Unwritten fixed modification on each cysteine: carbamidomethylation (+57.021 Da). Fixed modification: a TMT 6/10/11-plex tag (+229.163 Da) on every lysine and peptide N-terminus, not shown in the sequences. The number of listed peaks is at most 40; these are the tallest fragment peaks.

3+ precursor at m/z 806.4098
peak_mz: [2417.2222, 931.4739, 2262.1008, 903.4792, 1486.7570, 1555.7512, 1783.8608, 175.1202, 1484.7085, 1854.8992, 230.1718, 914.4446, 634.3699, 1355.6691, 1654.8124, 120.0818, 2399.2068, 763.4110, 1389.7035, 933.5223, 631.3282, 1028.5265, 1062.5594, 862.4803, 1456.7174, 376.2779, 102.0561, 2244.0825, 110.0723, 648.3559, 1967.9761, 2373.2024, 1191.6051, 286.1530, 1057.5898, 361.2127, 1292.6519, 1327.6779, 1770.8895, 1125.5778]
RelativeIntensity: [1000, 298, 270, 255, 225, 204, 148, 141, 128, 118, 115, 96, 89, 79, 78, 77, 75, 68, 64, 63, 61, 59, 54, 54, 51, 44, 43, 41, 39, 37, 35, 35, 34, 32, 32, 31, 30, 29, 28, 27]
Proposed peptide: MMRPGEPPTEEAVEALFQR (0.99)
Modified residues: only the fixed ones
Elemental formula: C102[13C]4H170N27[15N]O32S2
Precursor mass error: -0.3 ppm
Explained intensity: 87%
Cleavages seen: 14 of 18
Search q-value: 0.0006
Species: Cupriavidus necator
Order not fixed by the main ion series: M2-R3, P4-E6, F17-Q18
Peak identities: [(175.1202, "y1+"), (634.3699, "y5+"), (763.4110, "y6+"), (862.4803, "y7+"), (933.5223, "y8+"), (1062.5594, "y9+"), (1191.6051, "y10+"), (1292.6519, "y11+"), (1389.7035, "y12+"), (1486.7570, "y13+"), (361.2127, "b1+"), (648.3559, "b3+"), (931.4739, "b6+"), (1028.5265, "b7+"), (1125.5778, "b8+"), (1355.6691, "b10+"), (1484.7085, "b11+"), (1555.7512, "b12+"), (1654.8124, "b13+"), (1783.8608, "b14+"), (1854.8992, "b15+"), (1967.9761, "b16+"), (286.1530, "y2-NH3+"), (631.3282, "b3-NH3+"), (914.4446, "b6-NH3+"), (903.4792, "a6+"), (1327.6779, "a10+"), (1456.7174, "a11+"), (2417.2222, "prec+"), (102.0561, "imm E"), (120.0818, "imm F"), (230.1718, "cleaved tag")]

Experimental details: In terms of species, the sample is from Cupriavidus necator H16. Experimental condition: strain: H16; material: cells. enzyme=trypsin. Acquisition instrument: Q Exactive. Fragment m/z values are singly charged equivalents where a charge could be assigned, and as recorded otherwise.